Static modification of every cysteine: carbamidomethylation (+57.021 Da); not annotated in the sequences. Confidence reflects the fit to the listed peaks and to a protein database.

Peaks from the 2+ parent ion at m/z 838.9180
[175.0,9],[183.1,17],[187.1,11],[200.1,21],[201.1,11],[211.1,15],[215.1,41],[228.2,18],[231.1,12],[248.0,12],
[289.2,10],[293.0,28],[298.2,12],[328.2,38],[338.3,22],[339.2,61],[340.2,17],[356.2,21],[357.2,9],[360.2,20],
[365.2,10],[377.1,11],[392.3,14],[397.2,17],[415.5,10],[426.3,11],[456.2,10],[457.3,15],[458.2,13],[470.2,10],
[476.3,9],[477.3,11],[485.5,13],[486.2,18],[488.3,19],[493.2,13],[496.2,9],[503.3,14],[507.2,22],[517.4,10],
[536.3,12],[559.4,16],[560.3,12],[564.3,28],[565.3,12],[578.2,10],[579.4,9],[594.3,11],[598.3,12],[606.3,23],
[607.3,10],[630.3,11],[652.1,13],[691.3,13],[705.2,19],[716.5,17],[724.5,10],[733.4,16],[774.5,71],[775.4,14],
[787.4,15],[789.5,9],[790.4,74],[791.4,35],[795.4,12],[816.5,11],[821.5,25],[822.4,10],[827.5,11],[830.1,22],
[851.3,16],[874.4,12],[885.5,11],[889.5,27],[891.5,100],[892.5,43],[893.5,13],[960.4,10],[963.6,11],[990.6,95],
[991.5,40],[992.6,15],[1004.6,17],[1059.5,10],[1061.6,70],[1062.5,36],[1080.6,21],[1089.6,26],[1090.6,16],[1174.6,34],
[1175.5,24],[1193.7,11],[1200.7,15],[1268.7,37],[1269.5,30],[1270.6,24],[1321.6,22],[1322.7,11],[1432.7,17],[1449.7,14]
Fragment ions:
mz,ion
477.3,y4
564.3,y5
774.5,y7
889.5,y8
1004.6,y9
1061.6,y10
1174.6,y11
1321.6,y12
1449.7,y13
228.2,b2
356.2,b3
503.3,b4
1200.7,b11
1432.7,y13-NH3
211.1,b2-NH3
338.3,b3-H2O
339.2,b3-NH3
486.2,b4-NH3
598.3,b5-H2O
885.5,b8-H2O
200.1,a2
328.2,a3
830.1,precursor-H2O²⁺
565.3,y5+i
775.4,y7+i
1062.5,y10+i
1175.5,y11+i
1322.7,y12+i
Leading candidate: QVQFLGDDPISQAMK 0.98
Elemental formula: C73H117N19O24S
Explained intensity: 34%
Bonds covered: 9 of 14
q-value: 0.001
Precursor neutral mass: 1675.821 Da
Order taken from the database: Q1-V2, P9-I10, Q12-K15

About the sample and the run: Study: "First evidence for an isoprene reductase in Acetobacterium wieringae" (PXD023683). The sample: organism: enrichment culture (Acetobacterium wieringae and Comamonas sp.); material: cells; medium: H2/bicarbonate minimal medium; treatment: isoprene; time: 10 days. The digest was prepared with trypsin. Mass spectrometer: Orbitrap Fusion Lumos. Fragmentation method: HCD. MS2 resolution: low (0.5 m/z tolerance).